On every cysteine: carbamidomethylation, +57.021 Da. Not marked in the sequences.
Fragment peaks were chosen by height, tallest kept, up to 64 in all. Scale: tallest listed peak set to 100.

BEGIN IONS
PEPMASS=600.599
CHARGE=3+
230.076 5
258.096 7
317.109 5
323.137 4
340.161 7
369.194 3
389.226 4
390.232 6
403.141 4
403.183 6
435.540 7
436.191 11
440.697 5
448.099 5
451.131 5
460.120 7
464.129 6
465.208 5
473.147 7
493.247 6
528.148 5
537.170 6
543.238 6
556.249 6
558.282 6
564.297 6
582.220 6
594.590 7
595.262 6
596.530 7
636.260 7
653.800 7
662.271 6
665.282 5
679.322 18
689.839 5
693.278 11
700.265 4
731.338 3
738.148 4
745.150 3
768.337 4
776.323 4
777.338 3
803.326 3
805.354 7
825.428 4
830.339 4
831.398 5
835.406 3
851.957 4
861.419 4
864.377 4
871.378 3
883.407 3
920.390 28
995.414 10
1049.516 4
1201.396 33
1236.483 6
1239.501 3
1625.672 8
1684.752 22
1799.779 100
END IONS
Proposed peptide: DCRPYLDSNDKCTR
Confidence in the match: 0.99
Other contenders: none close
Mods: only the fixed ones
Elemental formula: C71H114N24O27S2
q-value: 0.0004
Protein: Serine protease inhibitor Kazal-type 10 (Spink10, Q8CAC8)
Residues: 34-47
Measured neutral mass: 1798.775 Da
Termini: one end was not made by the enzyme
Order not shown by the fragments: C2-L6, S8-N9, C12-T13
Fragment ions: DSN internal = 317.109, y5++ = 340.161, b6++ = 403.183, y3+ = 436.191, y7++ = 440.697, y4+ = 564.297, precursor-H2O+++ = 594.590, y5+ = 679.322, y6-NH3+ = 776.323, b6+ = 805.354, b7+ = 920.390, y8+ = 995.414, b10+ = 1236.483, b13+ = 1625.672, y13+ = 1684.752, precursor+ = 1799.779

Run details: Source species: Mus musculus. Recorded for this sample: material: sperm from caudal epididymis; time: 8 weeks old; multiplexed genotypes: Tmem232 knockout and wild type. The protein sample was treated with trypsin for digestion. MS/MS acquired on timsTOF Pro. Where isotope peaks gave a fragment's charge, it was converted to its singly charged m/z.